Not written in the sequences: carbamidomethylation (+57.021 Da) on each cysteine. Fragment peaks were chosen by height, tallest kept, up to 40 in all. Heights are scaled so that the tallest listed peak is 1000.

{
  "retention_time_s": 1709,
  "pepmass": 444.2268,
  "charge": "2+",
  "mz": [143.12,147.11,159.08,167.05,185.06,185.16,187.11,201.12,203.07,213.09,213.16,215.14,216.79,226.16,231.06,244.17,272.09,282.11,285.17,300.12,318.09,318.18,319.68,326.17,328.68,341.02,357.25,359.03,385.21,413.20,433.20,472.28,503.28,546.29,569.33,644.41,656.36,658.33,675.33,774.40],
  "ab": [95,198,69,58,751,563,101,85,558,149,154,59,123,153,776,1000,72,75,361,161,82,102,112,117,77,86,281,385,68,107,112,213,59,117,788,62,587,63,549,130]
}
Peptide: GATGEDLPK
Reliability: high
Modified residues: none
Chemical formula: C37H62N10O15
Calculated mass: 886.4396 Da
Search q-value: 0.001
Protein's organism: Bos taurus
Precursor neutral mass: 886.439 Da
Peak labels: 147.11: y1, 226.16: y2-H2O, 244.17: y2, 357.25: y3, 472.28: y4

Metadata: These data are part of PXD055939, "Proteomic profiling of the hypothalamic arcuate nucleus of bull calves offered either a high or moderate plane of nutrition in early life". Organism(s): Bos taurus. The study asks how a high versus moderate plane of nutrition from 2 to 12 weeks of age affects the proteome of the hypothalamic arcuate nucleus in dairy bull calves, in the context of earlier reproductive development. Arcuate nucleus tissue was collected at 12 weeks of age from calves in both diet groups and analysed by label-free proteomics, alongside miRNA and mRNA sequencing. Sample conditions: material: hypothalamic arcuate nucleus. Cleaved with trypsin. Peptides were fragmented with HCD and the spectra were recorded on Q Exactive HF.